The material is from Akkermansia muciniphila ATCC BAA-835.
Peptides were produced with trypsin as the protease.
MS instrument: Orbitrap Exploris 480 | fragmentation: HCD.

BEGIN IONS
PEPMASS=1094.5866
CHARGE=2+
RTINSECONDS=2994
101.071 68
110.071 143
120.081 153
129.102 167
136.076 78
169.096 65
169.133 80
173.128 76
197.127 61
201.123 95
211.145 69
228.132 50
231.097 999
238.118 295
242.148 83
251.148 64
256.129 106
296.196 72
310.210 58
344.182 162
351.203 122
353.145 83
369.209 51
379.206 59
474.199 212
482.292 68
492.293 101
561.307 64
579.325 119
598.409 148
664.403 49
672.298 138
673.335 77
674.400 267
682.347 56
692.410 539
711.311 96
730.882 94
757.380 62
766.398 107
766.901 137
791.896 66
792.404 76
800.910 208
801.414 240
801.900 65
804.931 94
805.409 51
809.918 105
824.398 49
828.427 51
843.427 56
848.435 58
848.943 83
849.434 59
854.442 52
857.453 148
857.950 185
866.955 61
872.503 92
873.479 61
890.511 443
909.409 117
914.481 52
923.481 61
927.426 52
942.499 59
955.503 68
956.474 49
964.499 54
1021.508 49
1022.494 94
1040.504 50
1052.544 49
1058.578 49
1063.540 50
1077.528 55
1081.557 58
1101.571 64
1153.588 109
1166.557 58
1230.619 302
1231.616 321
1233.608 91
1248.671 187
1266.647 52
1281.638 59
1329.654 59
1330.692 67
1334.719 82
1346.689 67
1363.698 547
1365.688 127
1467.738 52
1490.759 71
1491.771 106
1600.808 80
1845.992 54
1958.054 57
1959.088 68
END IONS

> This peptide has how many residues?
20 residues long.

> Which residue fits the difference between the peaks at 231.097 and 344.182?
They sit 113.085 apart, and that matches leucine or isoleucine (L/I) (residue mass 113.084).

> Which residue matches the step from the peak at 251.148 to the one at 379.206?
gap=128.058; residue=glutamine (Q); residue mass=128.059

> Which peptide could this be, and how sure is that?
HLQLSLPTPNFDPASIIIPD, probability 99%

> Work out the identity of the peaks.
231.097	y2
344.182	y3
251.148	b2
379.206	b3
492.293	b4
579.325	b5
692.410	b6
890.511	b8
1248.671	b11
1363.698	b12
682.347	b12++
730.882	b13++
766.398	b14++
809.918	b15++
1958.054	b18
1281.638	y12-NH3
674.400	b6-H2O
872.503	b8-H2O
873.479	b8-NH3
1600.808	b15-H2O
800.910	b15-H2O++
857.453	b16-H2O++
857.950	b16-NH3++
914.481	b17-NH3++
169.096	PA internal
173.128	LS-CO internal
201.123	LS internal
211.145	LP internal
238.118	PAS-H2O internal
242.148	LQ internal
256.129	PAS internal
474.199	PNFD internal
672.298	PTPNFD internal
101.071	Q immonium
110.071	H immonium
120.081	F immonium
766.901	b14++ 13C
801.414	b15-H2O++ 13C